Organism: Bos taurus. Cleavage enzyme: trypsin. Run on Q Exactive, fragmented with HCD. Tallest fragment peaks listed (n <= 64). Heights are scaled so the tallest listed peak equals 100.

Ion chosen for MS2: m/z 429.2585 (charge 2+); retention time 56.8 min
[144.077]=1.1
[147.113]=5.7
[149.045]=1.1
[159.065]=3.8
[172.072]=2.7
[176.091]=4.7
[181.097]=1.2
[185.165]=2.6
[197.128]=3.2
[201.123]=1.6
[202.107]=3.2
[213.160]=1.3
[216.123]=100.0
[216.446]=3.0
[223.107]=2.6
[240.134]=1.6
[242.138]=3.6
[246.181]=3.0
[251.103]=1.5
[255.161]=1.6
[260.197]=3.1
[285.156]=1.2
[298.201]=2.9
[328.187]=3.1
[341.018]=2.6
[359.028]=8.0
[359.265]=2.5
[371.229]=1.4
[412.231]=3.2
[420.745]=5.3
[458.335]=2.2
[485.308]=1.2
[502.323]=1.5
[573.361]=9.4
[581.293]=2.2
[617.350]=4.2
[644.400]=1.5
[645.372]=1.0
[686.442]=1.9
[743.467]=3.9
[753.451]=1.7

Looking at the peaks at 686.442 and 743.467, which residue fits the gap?
The gap equals 57.025 and corresponds to glycine (G), which has a residue mass of 57.021.

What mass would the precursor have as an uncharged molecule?
856.502 Da, where the mass equals 2 times (m/z − 1.00728).

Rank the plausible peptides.
NGLDVLVK 99%

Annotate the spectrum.
147.113 [y1], 246.181 [y2], 359.265 [y3], 458.335 [y4], 573.361 [y5], 686.442 [y6], 743.467 [y7], 172.072 [b2], 285.156 [b3], 144.077 [a2], 420.745 [parent-NH3 2+]

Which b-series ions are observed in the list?
b2 and b3.

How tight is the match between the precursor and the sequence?
Against the calculated m/z of 429.2582, the error is +0.7 ppm.

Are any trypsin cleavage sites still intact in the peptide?
Zero.